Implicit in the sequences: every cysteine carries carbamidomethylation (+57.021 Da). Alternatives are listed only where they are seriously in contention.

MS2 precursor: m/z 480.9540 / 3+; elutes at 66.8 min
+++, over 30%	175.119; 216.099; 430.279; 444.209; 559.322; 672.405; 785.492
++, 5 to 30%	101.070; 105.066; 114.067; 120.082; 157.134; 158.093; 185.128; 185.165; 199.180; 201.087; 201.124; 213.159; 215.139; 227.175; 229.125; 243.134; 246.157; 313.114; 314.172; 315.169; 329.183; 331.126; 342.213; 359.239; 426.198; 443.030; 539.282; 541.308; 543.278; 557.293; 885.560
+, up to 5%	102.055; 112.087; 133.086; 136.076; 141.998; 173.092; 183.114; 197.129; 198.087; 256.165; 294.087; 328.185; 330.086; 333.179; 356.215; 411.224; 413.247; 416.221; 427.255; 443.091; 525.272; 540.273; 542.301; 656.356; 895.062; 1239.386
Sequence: IDSQIVIIEAIAR, 95%
Modifications: none; Elemental formula: C64H113N17O20; Explained intensity: 85%; Backbone bonds with an ion: 9 of 12; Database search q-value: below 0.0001; Order not fixed by the main ion series: I1-Q4
Peak annotations: 101.07: imm(Q) | 102.06: imm(E) | 112.09: imm(R-NH3) | 157.13: internal AI-CO | 158.09: y1-NH3 | 173.09: internal EA-CO | 175.12: y1 | 185.13: internal AI | 185.17: internal IV-CO | 198.09: internal SQ-H2O | 199.18: internal II-CO | 201.09: internal EA | 201.12: a2 | 213.16: internal IV | 215.14: internal IE-CO | 216.10: internal SQ | 227.18: internal II | 243.13: internal IE | 246.16: y2 | 256.17: internal AIA | 313.11: internal DSQ-H2O | 314.17: internal IEA | 329.18: internal SQI | 331.13: internal DSQ | 342.21: y3-NH3 | 359.24: y3 | 413.25: y4-NH3 | 426.20: b4-H2O | 427.26: internal IIEA | 430.28: y4 | 444.21: b4 | 539.28: b5-H2O | 540.27: b5-NH3 | 541.31: y5-H2O | 542.30: y5-NH3 | 557.29: b5 | 559.32: y5 | 656.36: b6 | 672.41: y6 | 785.49: y7

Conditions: Sample conditions: material: cell pellet. Digested with trypsin. Mass spectrometer used: Q Exactive.